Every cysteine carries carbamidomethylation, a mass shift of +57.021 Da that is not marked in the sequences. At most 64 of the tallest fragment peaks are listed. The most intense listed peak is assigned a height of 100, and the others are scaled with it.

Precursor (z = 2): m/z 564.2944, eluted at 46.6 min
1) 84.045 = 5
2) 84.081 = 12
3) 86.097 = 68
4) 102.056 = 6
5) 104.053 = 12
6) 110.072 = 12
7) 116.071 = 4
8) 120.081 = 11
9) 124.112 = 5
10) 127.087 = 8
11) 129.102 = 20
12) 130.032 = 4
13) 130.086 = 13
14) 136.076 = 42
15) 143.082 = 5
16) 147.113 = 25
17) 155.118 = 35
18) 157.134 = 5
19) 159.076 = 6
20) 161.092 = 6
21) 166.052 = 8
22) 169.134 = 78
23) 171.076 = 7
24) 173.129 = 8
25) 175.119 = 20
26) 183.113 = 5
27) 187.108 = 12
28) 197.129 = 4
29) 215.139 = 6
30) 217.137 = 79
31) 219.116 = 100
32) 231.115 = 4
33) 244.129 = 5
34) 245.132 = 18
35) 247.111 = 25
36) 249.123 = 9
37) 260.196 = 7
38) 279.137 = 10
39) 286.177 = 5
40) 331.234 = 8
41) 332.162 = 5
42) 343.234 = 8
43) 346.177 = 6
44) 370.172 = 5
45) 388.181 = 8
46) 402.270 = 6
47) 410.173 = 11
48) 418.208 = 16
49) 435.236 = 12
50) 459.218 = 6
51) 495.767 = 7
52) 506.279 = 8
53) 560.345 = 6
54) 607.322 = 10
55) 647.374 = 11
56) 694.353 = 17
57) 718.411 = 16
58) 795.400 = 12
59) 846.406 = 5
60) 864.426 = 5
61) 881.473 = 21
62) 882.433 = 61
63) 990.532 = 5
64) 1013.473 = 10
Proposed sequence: M[Oxidation]VYASSAAAIK
Confidence in the match: firm, 99%
Modified residues: oxidation on M1
Chemical formula: C49H82N12O16S
Precursor mass error: +4.4 ppm
Cleavages seen: 8 of 10
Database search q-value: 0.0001
Protein match: Actin-depolymerizing factor 1, isoforms a/b (F53E2.2, Q07750)
Position in protein: 120-130
Measured neutral mass: 1126.574 Da
Order taken from the database: M1-V2, S6-A7
Peak annotations:
y1	147.113
y2	260.196
y3	331.234
y4	402.270
y6	560.345
y7	647.374
y8	718.411
y9	881.473
b2	247.111
b3	410.173
y1-18	129.102
y1-17	130.086
b2-64	183.113
b3-64	346.177
a2	219.116
K-17 immonium	84.081
L/I immonium	86.097
M immonium	104.053
Y immonium	136.076

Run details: Species in the dataset: Caenorhabditis elegans and Homo sapiens. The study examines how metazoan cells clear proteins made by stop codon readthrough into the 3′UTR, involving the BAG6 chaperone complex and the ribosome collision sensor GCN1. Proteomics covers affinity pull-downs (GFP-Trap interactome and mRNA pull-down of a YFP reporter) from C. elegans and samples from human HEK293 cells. Protein cleavage by trypsin. These are HCD spectra acquired on Q Exactive HF.